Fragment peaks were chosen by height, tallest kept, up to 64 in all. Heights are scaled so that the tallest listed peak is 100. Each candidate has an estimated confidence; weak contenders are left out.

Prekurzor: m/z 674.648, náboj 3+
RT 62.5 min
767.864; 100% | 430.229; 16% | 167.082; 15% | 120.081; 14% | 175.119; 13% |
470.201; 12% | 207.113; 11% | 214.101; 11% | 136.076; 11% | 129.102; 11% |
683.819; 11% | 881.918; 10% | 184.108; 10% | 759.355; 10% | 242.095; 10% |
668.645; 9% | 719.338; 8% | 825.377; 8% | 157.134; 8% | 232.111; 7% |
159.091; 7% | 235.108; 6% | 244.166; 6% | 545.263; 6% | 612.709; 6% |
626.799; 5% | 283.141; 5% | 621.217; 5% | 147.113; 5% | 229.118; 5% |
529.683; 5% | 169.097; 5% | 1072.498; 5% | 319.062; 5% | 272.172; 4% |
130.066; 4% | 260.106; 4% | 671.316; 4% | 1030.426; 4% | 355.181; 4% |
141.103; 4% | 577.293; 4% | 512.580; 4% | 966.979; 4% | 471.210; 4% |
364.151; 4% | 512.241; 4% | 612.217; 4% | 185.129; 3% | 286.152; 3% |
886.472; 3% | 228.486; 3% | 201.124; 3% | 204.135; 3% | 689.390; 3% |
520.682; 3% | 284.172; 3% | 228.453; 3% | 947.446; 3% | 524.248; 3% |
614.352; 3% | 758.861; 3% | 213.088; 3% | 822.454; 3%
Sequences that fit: {"QMLDPANYGTGMERWPR": 0.99}
Modifications: none; Matched intensity: 56%; Backbone bonds with an ion: 11 of 16; Protein: Proliferation marker protein Ki-67 (MKI67, P46013); Organism: Homo sapiens; Residues the ladder does not order: G9-E13, R14-W15
Peak labels: 767.864 y13++, 175.119 y1, 136.076 imm Y, 683.819 y11++, 881.918 y15++, 759.355 y13-NH3++, 242.095 b2-H2O, 668.645 parent-H2O+++, 719.338 y12++, 825.377 y14++, 232.111 a2, 159.091 imm W, 545.263 y9++, 626.799 y10++, 283.141 internal PAN, 229.118 internal LD, 169.097 internal PA, 1072.498 y9-NH3, 272.172 y2, 260.106 b2, 355.181 b3-H2O, 141.103 internal PA-CO, 286.152 internal ER, 201.124 internal LD-CO, 947.446 y16++, 614.352 y4, 758.861 y13-H2O++, 213.088 internal DP

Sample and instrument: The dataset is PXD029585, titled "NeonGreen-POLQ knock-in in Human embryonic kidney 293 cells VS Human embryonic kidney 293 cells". Sample species: Homo sapiens. Conditions of this sample: strain: HEK-293T; material: nuclear extract; extract: mNeonGreen-Trap immunoprecipitation. The digesting enzyme was trypsin. Fragmentation: HCD; instrument: Orbitrap Exploris 480.